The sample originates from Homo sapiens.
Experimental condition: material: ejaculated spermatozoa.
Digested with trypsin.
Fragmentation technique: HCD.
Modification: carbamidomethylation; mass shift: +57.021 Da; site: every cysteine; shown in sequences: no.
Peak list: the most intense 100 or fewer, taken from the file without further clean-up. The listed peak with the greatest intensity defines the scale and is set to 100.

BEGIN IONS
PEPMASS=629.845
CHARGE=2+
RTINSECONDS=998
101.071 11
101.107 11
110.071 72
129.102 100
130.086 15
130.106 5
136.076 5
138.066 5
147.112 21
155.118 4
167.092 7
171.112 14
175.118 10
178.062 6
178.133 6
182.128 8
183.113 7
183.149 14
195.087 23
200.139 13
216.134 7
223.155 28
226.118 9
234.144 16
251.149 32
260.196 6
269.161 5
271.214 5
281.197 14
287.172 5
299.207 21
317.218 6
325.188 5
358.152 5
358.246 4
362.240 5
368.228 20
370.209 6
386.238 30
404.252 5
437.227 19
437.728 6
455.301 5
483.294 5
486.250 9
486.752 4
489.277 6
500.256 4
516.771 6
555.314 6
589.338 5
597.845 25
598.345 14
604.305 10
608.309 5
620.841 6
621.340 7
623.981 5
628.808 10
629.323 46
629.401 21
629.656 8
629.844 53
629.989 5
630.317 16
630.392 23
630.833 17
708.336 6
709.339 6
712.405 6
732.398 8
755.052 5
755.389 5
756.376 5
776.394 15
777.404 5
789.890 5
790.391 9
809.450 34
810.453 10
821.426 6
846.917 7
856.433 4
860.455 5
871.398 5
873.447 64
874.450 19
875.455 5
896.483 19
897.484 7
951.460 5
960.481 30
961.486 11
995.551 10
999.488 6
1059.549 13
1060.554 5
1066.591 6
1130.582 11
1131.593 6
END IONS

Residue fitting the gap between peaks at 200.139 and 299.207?
They sit 99.068 apart, and that matches valine (V) (residue mass 99.068).

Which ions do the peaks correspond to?
101.107: a1, 129.102: y1-H2O, 130.086: y1-NH3, 130.106: y1-H2O+i, 147.112: y1, 182.128: b2-H2O, 183.113: b2-NH3, 200.139: b2, 260.196: y2, 271.214: a3, 281.197: b3-H2O, 299.207: b3, 358.246: a4, 368.228: b4-H2O, 386.238: b4, 437.227: y8(2+), 437.728: y8(2+)+i, 483.294: b5, 597.845: precursor-CH4SO(2+), 598.345: precursor-CH4SO(2+)+i, 608.309: y5, 620.841: precursor-H2O(2+), 621.340: precursor-H2O(2+)+i, 629.844: precursor(2+), 776.394: y7, 777.404: y7+i, 809.450: y8-CH4SO, 810.453: y8-CH4SO+i, 873.447: y8, 874.450: y8+i, 875.455: y8+2i, 896.483: y9-CH4SO, 897.484: y9-CH4SO+i, 960.481: y9, 961.486: y9+i, 995.551: y10-CH4SO, 999.488: b10, 1059.549: y10, 1060.554: y10+i, 1066.591: y11-CH4SO, 1130.582: y11, 1131.593: y11+i

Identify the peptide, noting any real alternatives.
KAVSPPASNM[Oxidation]LK, 99%

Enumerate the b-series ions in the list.
b2, b3, b4, b5 and b10.